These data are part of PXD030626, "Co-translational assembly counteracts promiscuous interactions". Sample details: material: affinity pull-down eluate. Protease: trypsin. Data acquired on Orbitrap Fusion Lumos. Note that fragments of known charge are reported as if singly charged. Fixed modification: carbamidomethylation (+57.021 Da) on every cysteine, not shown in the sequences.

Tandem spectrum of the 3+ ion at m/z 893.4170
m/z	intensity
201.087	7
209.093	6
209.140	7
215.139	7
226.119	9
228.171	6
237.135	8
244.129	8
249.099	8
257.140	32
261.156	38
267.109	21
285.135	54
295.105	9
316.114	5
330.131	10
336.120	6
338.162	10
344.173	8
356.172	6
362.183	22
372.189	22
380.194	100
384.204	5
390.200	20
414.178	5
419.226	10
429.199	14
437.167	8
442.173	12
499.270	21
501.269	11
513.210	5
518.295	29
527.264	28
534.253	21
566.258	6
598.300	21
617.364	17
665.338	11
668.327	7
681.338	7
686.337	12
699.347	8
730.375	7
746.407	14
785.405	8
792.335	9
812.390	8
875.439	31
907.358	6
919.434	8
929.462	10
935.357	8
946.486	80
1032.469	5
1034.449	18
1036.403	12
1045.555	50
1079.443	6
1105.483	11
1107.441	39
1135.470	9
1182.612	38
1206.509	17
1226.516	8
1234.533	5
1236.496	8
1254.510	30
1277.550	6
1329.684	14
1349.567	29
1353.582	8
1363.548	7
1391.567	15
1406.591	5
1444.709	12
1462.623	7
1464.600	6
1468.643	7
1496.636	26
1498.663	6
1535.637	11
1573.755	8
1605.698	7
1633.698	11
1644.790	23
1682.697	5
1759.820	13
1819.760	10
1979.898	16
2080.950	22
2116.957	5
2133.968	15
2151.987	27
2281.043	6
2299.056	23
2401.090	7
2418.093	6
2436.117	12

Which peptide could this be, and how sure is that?
LEHFATGYDAEDFHVAEEVKENK - 99%

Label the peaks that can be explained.
261.156 = y2, 390.200 = y3, 518.295 = y4, 617.364 = y5, 746.407 = y6, 946.486 = y8, 1045.555 = y9, 1182.612 = y10, 1329.684 = y11, 1444.709 = y12, 1573.755 = y13, 1644.790 = y14, 1759.820 = y15, 1979.898 = y17, 2080.950 = y18, 2151.987 = y19, 2299.056 = y20, 2436.117 = y21, 380.194 = b3, 527.264 = b4, 598.300 = b5, 699.347 = b6, 919.434 = b8, 1234.533 = b11, 1349.567 = b12, 1496.636 = b13, 1633.698 = b14, 2418.093 = b21, 244.129 = y2-NH3, 372.189 = y3-H2O, 501.269 = y4-NH3, 929.462 = y8-NH3, 1032.469 = y18-NH3++, 2133.968 = y19-H2O, 2281.043 = y20-H2O, 362.183 = b3-H2O, 681.338 = b6-H2O, 215.139 = a2, 499.270 = a4, 1468.643 = a13, 1605.698 = a14, 201.087 = int(AE), 209.140 = int(HV-CO), 228.171 = int(VK), 237.135 = int(HV), 249.099 = int(EH-H2O), 257.140 = int(HF-CO), 267.109 = int(EH), 285.135 = int(HF), 316.114 = int(DAE), 330.131 = int(AEE), 336.120 = int(GYD), 356.172 = int(HFA), 384.204 = int(FHV), 414.178 = int(EHF), 429.199 = int(VAEE), 437.167 = int(TGYD)